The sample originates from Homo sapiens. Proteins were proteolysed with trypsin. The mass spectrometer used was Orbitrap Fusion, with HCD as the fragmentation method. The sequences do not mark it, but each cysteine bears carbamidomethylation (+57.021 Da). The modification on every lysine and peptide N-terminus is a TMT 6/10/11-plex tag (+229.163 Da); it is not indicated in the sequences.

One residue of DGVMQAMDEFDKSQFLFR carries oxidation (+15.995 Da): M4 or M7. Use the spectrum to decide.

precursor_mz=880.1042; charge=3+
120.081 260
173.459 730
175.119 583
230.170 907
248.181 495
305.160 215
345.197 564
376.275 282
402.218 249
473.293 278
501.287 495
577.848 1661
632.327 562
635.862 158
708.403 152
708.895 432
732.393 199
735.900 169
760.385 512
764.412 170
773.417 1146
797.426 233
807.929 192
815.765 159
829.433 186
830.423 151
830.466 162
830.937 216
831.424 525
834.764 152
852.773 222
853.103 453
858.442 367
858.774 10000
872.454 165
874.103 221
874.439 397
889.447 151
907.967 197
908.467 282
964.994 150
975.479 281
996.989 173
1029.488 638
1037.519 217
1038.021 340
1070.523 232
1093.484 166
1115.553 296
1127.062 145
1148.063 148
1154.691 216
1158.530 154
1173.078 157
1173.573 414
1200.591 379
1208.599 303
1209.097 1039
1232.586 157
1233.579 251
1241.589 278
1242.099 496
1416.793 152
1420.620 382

Agreement with b4 at 632.327, b5 at 760.385 and b6 at 831.424 is found for M7 but not for M4. DGVMQAM(+15.99)DEFDKSQFLFR, modified at M7.

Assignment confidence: very high
Fragment ions: 120.081 imm. F | 175.119 y1 | 230.170 whole tag | 305.160 y2-NH3 | 345.197 b1 | 402.218 b2 | 473.293 a3 | 501.287 b3 | 577.848 y7²⁺ | 632.327 b4 | 708.895 y9²⁺ | 732.393 a5 | 760.385 b5 | 764.412 y10-H2O²⁺ | 773.417 y10²⁺ | 797.426 y6 | 830.937 y11²⁺ | 831.424 b6 | 858.774 precursor-CH4SO³⁺ | 874.103 precursor-H2O³⁺ | 874.439 precursor-H2O³⁺ M+1 | 1029.488 b8-CH4SO | 1093.484 b8 | 1154.691 y7 | 1158.530 b9-CH4SO | 1416.793 y9 | 1420.620 b11-CH4SO